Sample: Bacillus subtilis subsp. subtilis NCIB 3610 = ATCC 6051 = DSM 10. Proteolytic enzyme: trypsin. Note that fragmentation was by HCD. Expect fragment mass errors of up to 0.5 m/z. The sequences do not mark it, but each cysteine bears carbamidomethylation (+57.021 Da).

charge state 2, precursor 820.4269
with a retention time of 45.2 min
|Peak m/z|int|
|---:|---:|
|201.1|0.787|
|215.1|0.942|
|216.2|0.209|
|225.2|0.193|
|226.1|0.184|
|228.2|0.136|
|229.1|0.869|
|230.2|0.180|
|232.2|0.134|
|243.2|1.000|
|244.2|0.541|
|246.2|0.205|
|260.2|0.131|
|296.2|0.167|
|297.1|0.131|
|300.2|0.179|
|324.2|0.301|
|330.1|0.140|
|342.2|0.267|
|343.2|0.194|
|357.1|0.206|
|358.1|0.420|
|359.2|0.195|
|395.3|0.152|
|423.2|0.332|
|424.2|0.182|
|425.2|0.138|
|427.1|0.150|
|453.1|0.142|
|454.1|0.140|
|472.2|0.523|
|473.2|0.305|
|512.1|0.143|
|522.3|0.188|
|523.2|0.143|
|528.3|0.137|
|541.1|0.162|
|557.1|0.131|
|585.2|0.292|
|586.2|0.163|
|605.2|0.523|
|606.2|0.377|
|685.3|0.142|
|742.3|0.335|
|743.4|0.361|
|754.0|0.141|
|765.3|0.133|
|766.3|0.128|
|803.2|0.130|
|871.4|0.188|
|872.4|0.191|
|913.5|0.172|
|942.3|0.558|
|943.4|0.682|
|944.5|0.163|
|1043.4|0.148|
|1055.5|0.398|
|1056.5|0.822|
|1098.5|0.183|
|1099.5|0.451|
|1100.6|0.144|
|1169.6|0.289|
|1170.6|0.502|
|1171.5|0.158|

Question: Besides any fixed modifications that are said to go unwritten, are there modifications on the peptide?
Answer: No modification to report.

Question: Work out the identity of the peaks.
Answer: 232.2 is y2+, 395.3 is y3+, 605.2 is y5+, 742.3 is y6+, 871.4 is y7+, 942.3 is y8+, 1055.5 is y9+, 528.3 is y9++, 229.1 is b2+, 358.1 is b3+, 472.2 is b4+, 585.2 is b5+, 201.1 is a2+, 330.1 is a3+

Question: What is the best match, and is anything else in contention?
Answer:
#1 DLENIIAEHPLYGR (0.99)

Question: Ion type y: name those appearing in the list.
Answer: y2, y3, y5, y6, y7, y8 and y9.

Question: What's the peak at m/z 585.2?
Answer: The ion observed at m/z 585.2 is b5+. It represents the first 5 residues (DLENI), charge 1+.